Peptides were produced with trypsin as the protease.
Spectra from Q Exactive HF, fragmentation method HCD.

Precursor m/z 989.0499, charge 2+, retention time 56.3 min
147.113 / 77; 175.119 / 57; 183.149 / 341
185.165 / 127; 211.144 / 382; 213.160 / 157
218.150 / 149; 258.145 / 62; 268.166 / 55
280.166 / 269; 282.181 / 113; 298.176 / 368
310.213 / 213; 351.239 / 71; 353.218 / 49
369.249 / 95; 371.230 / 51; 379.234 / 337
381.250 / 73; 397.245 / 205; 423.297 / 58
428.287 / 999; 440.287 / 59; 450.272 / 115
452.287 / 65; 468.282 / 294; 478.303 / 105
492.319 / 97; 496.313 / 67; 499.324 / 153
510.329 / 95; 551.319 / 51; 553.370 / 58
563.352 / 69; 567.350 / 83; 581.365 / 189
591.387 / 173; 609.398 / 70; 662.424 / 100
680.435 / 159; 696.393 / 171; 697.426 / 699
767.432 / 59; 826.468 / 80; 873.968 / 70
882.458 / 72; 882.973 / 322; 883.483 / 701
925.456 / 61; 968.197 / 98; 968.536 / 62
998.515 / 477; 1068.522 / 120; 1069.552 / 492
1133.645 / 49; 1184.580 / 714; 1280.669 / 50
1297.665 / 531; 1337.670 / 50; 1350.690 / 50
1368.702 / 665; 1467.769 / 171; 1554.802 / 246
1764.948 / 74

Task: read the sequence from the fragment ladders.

Precursor m/z = 989.0499, charge = 2+, neutral mass = 1976.085 Da.

The y ladder begins at 19.018 (water plus a proton) and is read from the C-terminus:
y1 147.113: +128.095 = K
y2 218.150: +71.037 = A
y4 428.287: +210.137 = a gap (could be L/I + P, in either order)
y5 499.324: +71.037 = A
y7 697.426: +198.102 = a gap (could be P + T, in either order)
y8 826.468: +129.042 = E
y9 883.483: +57.015 = G
y10 998.515: +115.032 = a gap consistent with D
y11 1069.552: +71.037 = A
y12 1184.580: +115.028 = D
y13 1297.665: +113.085 = L/I
y14 1368.702: +71.037 = A
y15 1467.769: +99.067 = V
y16 1554.802: +87.033 = S
y18 1764.948: +210.146 = a gap (could be L/I + P, in either order)
Beyond the last y ion, up to the whole peptide (MH+): 212.14 = a gap (could be L/I + V, in either order)

The b-ion series, read from the N-terminus, with a start of 1.007 (one proton):
b2 213.160: +212.153 = a gap (could be L/I + V, in either order)
b3 310.213: +97.053 = P
b4 423.297: +113.084 = L/I
b5 510.329: +87.032 = S
b6 609.398: +99.069 = V
b7 680.435: +71.037 = A
b? 1280.669: +600.234 = a gap (residues unknown)

Result: <gap 212.153>PLSVALDA<gap 115.032>GE<gap 198.102>A<gap 210.137>AK, incomplete where a mass is shown. Any L could be I.

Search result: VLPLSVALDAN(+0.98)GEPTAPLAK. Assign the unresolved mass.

212.153 = VL (calculated 212.152)
115.032 = N(+0.98) (calculated 115.027)
198.102 = PT (calculated 198.100)
210.137 = PL (calculated 210.137)
Total: 1976.083 Da calculated, 1976.085 Da from the precursor.

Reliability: 99%
Peak identities: 147.11 y1, 183.15 int. LP-CO, 185.17 a2, 211.14 int. LP, 213.16 b2, 218.15 y2, 258.15 int. SVA, 280.17 int. PLS-H2O, 282.18 int. APL, 298.18 int. PLS, 310.21 b3, 353.22 int. APLA, 371.23 int. LSVA, 397.25 int. PLSV, 423.30 b4, 428.29 y4, 468.28 int. PLSVA, 492.32 b5-H2O, 499.32 y5, 510.33 b5, 551.32 int. PTAPLA, 581.37 int. PLSVAL, 591.39 b6-H2O, 609.40 b6, 662.42 b7-H2O, 680.44 b7, 697.43 y7, 826.47 y8, 873.97 y18-H2O^2, 882.97 y18^2, 883.48 y9, 998.52 y10, 1069.55 y11, 1184.58 y12, 1280.67 b13, 1297.67 y13, 1350.69 y14-H2O, 1368.70 y14, 1467.77 y15, 1554.80 y16, 1764.95 y18